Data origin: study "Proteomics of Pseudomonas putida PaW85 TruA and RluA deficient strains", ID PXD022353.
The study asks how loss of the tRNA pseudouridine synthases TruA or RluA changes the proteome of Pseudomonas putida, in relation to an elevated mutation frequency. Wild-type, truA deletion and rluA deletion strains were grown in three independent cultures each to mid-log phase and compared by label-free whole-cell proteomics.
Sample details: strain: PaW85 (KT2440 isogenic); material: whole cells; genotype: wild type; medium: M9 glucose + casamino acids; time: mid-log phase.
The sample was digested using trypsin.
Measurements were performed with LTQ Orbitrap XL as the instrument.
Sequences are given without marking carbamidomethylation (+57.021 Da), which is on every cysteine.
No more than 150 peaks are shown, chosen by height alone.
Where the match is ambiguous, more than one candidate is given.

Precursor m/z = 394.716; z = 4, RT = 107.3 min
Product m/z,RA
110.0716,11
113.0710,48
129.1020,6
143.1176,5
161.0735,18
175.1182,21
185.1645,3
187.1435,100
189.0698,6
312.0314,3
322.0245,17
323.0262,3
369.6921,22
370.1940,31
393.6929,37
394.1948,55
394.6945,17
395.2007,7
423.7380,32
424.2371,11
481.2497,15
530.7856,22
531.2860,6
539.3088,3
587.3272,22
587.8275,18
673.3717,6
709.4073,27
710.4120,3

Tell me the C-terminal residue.
Residue: arginine (R).

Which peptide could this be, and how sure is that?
{"TIGMLVDHGIQHVR": "99%"}

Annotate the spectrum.
y1 (175.1182), y4 (539.3088), y6 (709.4073), y7++ (423.7380), y8++ (481.2497), y9++ (530.7856), y10++ (587.3272), a2 (187.1435), int. GM-CO (161.0735), int. GM (189.0698), imm. H (110.0716), y7++ M+1 (424.2371), y9++ M+1 (531.2860), y10++ M+1 (587.8275), y6 M+1 (710.4120)

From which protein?
Cytosine deaminase / isoguanine deaminase (codA, Q88I13), residues 103 to 116.

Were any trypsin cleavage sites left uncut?
Missed sites: 0.

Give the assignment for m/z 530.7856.
At m/z 530.7856 the ion is y9++, which denotes the last 9 residues (VDHGIQHVR), charge 2+.

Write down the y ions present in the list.
y1, y4, y6, y7, y8, y9 and y10.